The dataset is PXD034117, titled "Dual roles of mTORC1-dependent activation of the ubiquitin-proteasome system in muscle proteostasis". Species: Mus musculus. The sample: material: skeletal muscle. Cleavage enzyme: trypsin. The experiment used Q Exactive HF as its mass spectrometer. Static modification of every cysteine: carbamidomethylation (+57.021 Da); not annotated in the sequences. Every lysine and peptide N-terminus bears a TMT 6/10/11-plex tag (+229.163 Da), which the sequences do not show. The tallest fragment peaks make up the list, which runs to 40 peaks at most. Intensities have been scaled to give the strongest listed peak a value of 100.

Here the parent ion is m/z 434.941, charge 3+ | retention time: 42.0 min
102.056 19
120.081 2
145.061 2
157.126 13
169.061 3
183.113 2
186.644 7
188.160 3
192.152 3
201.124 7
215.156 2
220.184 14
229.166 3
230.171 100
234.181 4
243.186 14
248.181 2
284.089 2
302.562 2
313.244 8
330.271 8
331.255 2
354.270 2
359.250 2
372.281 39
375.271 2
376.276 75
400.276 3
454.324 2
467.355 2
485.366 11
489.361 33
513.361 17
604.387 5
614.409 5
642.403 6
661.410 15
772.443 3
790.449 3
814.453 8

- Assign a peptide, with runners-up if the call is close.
  IADLGDIK
Posterior probability: 95%
Other possibilities: none

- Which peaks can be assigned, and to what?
  - 376.276: y1 +K
- 489.361: y2 +I
- 604.387: y3 +D
- 661.410: y4 +G
- 642.403: b4
- 814.453: b6 +GD
- 359.250: y1-NH3
- 614.409: a4
- 230.171: whole tag

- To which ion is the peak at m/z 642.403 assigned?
  The peak at m/z 642.403 is assigned to b4, which represents the first 4 residues (IADL), charge 1+.

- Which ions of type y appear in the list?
  y1, y2, y3 and y4.

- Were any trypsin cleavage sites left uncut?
  The peptide contains none.

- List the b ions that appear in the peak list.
  b4 and b6.